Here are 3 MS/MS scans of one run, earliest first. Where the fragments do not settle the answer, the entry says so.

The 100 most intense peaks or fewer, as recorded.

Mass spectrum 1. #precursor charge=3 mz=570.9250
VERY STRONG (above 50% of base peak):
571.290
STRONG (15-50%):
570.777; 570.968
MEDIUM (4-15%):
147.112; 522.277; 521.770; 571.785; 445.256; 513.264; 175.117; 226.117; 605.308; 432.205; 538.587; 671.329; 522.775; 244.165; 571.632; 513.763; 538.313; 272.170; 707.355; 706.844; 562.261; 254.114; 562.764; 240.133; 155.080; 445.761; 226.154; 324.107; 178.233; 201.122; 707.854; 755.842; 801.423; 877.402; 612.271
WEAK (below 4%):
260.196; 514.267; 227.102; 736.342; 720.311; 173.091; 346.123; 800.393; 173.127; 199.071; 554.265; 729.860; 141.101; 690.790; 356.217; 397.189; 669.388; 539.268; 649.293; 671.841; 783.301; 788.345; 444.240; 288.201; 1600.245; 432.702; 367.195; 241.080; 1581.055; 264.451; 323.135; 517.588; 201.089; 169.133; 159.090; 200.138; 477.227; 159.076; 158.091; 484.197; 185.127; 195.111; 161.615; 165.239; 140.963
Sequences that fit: {"EAAADRES[Phospho]PVSEEIK": "high, 90%"}
Measured neutral mass: 1709.753 Da
Ion assignments:
m/z 147.112: y1
m/z 173.091: a2
m/z 201.089: b2
m/z 254.114: b3-H2O
m/z 260.196: y2
m/z 605.308: y5
m/z 671.329: y12-H3PO4²⁺
m/z 706.844: y13-H3PO4²⁺
m/z 720.311: y12²⁺
m/z 755.842: y13²⁺
m/z 801.423: y7

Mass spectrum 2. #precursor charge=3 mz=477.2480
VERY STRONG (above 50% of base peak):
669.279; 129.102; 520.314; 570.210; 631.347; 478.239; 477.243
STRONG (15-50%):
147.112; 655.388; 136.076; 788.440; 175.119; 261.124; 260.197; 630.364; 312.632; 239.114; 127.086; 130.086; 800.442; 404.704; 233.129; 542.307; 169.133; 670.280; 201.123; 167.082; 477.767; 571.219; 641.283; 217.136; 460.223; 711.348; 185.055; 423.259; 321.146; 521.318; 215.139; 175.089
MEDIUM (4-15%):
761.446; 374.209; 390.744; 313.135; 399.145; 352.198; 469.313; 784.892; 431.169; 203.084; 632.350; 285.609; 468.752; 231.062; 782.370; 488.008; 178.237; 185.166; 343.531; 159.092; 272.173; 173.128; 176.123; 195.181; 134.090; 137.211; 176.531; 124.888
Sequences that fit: {"THC[Carbamidomethyl]GNVLQPYLK": "very high, 99%"}
Measured neutral mass: 1428.722 Da
Ion assignments:
m/z 129.102: y1-H2O
m/z 130.086: y1-NH3
m/z 136.076: immonium Y
m/z 147.112: y1
m/z 239.114: b2
m/z 260.197: y2
m/z 285.609: b5²⁺
m/z 374.209: internal PYL
m/z 399.145: b3
m/z 423.259: y3
m/z 431.169: internal C[Carbamidomethyl]GNV
m/z 520.314: y4
m/z 521.318: y4 isotope
m/z 570.210: b5
m/z 631.347: y5-NH3
m/z 632.350: y5-NH3 isotope
m/z 641.283: a6
m/z 669.279: b6
m/z 670.280: b6 isotope
m/z 782.370: b7

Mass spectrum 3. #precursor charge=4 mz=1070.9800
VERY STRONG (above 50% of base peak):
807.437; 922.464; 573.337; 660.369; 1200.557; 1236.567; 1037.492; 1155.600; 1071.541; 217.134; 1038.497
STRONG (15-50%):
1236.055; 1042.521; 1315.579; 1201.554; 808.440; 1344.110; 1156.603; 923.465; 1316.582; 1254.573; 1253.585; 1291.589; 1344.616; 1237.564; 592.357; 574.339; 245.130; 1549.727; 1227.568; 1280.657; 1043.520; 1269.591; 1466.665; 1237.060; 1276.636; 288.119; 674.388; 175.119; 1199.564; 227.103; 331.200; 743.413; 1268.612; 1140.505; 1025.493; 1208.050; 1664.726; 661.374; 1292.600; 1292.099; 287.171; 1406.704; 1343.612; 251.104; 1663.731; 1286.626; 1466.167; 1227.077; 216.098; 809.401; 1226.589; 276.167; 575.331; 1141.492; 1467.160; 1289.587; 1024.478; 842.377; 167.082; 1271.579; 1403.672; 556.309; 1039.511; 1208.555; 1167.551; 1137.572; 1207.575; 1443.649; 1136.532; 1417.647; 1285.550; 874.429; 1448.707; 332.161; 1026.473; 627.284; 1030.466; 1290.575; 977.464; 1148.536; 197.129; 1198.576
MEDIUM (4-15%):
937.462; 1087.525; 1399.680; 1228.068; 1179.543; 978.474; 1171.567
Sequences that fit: {"VKEFGIS[Phospho]PSDIPFSQGGGSRPDLS[Phospho]PSYDYDDFSPSITR": "moderate, 70%", "VKEFGIS[Phospho]PSDIPFSQGGGSRPDLSPS[Phospho]YDYDDFSPSITR": "very low, 10%", "VKEFGIS[Phospho]PSDIPFSQGGGS[Phospho]RPDLSPSYDYDDFSPSITR": "very low, 5%", "another sequence or form": "very low, 15%"}
These differ only in where the modification sits.
Measured neutral mass: 4279.891 Da
Ion assignments (first sequence):
m/z 175.119: y1
m/z 216.098: internal SQ
m/z 217.134: internal PF-CO
m/z 245.130: internal PF
m/z 251.104: internal SY
m/z 276.167: y2
m/z 287.171: y5²⁺
m/z 332.161: internal PFS
m/z 556.309: y5-NH3
m/z 573.337: y5
m/z 574.339: y5 isotope
m/z 660.369: y6
m/z 661.374: y6 isotope
m/z 674.388: b6
m/z 743.413: b7-H3PO4
m/z 807.437: y7
m/z 808.440: y7 isotope
m/z 922.464: y8
m/z 923.465: y8 isotope
m/z 1037.492: y9
m/z 1038.497: y9 isotope
m/z 1042.521: b10-H3PO4
m/z 1043.520: b10-H3PO4 isotope
m/z 1140.505: b10
m/z 1155.600: b11-H3PO4
m/z 1156.603: b11-H3PO4 isotope
m/z 1200.557: y10
m/z 1201.554: y10 isotope
m/z 1236.055: y23-H3PO4²⁺
m/z 1236.567: y23-H3PO4²⁺ isotope
m/z 1237.060: y23-H3PO4²⁺ 2nd isotope
m/z 1237.564: y23-H3PO4²⁺ 3rd isotope
m/z 1253.585: b11
m/z 1315.579: y11
m/z 1316.582: y11 isotope
m/z 1343.612: y25-H3PO4²⁺
m/z 1344.110: y25-H3PO4²⁺ isotope
m/z 1344.616: y25-H3PO4²⁺ 2nd isotope

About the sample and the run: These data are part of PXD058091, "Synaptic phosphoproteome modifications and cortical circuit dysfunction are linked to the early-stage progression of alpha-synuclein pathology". The sample is from Mus musculus. Conditions of this sample: strain: C57; material: sensorimotor cortex homogenate; treatment: monomeric alpha-synuclein (control); time: 3 months post-injection; extract: phosphopeptide enrichment (PolyMAC). Digestion enzyme: trypsin. How were the spectra acquired? On Orbitrap Fusion Lumos, using HCD.